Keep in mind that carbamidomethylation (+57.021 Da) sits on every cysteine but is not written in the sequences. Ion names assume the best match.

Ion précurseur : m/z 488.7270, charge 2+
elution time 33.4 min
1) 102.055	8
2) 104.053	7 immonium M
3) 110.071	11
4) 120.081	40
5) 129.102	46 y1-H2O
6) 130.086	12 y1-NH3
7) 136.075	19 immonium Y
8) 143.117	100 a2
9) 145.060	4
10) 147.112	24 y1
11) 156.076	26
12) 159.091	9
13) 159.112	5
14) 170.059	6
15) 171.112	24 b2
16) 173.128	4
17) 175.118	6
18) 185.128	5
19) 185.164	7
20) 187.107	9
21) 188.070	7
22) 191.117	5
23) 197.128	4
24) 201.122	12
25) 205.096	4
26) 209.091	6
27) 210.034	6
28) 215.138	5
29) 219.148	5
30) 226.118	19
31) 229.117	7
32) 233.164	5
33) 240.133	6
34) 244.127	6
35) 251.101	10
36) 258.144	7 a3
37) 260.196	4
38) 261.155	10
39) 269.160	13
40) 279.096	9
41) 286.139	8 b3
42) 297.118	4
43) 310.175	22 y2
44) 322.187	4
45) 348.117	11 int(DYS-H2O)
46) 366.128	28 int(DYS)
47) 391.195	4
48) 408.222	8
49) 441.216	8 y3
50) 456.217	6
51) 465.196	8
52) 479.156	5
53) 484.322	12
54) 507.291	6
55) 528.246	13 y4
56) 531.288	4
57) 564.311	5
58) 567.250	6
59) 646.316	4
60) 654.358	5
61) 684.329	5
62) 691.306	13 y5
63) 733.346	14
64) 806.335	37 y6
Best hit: GLDYSMYK
Chance of being right: 0.99
Modifications: none; Intensity explained: 50%; Cleavages seen: 6 of 7; Protein match: Carbonic anhydrase (LOC116306277, A0A6P8IXM9); Specificity: one end was not made by the enzyme

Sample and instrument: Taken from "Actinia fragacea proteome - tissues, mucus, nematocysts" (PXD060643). The sample material stems from Actinia fragacea. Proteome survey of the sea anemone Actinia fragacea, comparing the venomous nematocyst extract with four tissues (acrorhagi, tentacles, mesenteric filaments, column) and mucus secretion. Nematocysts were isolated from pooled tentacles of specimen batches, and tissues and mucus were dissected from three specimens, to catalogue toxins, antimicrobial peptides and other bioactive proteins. Enzymatic digestion was performed using trypsin. The instrument was Q Exactive HF.